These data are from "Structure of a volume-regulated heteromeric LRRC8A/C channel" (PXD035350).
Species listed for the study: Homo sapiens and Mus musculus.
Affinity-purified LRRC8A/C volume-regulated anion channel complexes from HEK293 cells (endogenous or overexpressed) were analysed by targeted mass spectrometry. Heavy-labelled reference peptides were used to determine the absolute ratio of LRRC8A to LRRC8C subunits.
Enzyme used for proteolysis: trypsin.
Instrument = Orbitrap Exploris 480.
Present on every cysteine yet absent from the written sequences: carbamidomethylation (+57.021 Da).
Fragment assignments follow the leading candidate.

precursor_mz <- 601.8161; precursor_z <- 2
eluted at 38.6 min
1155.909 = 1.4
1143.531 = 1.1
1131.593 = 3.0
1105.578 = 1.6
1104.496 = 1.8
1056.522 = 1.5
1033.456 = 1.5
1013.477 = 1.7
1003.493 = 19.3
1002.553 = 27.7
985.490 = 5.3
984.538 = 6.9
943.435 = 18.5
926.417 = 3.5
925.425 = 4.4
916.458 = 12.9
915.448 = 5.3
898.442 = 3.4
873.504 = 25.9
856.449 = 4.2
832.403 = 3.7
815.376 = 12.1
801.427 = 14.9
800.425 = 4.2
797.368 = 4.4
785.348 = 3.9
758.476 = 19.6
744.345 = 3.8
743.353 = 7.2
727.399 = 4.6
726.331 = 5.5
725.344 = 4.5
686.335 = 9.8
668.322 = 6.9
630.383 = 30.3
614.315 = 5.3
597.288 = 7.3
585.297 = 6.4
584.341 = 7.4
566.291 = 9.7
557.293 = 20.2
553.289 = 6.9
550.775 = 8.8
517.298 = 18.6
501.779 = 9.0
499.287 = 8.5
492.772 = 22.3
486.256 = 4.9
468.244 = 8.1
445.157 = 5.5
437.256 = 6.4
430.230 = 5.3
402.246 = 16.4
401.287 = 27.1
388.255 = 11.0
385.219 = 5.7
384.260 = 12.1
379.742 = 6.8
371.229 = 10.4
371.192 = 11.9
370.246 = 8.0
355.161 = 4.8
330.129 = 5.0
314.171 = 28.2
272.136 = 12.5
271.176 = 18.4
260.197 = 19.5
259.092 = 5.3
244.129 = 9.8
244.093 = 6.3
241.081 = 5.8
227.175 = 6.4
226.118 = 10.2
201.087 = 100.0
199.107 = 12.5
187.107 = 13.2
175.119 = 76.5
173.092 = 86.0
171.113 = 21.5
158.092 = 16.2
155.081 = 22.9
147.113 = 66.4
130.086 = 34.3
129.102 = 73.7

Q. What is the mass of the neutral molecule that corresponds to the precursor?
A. Result 1201.618 Da; calc: (m/z − 1.00728) × 2.

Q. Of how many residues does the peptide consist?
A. Peptide length = 10 residues.

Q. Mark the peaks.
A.
y1: 147.113
y2: 260.197
y3: 388.255
y4: 517.298
y5: 630.383
y6: 758.476
y6(2+): 379.742
y7: 873.504
y7(2+): 437.256
y8: 1002.553
y8(2+): 501.779
y9: 1131.593
b2: 201.087
b3: 330.129
b4: 445.157
b6: 686.335
b7: 815.376
b8: 943.435
b9: 1056.522
y1-H2O: 129.102
y1-NH3: 130.086
y3-H2O: 370.246
y3-NH3: 371.229
y4-H2O: 499.287
y8-H2O: 984.538
y8-H2O(2+): 492.772
y9-H2O(2+): 557.293
b6-H2O: 668.322
b7-H2O: 797.368
b8-H2O: 925.425
b8-NH3: 926.417
a2: 173.092
int(EE-H2O): 241.081
int(DK): 244.129
int(EE): 259.092
int(LEQ): 371.192
int(EDKL): 486.256

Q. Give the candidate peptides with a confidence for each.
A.
1) AEEDKLEQIK [99%]

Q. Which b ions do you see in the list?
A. b2, b3, b4, b6, b7, b8 and b9.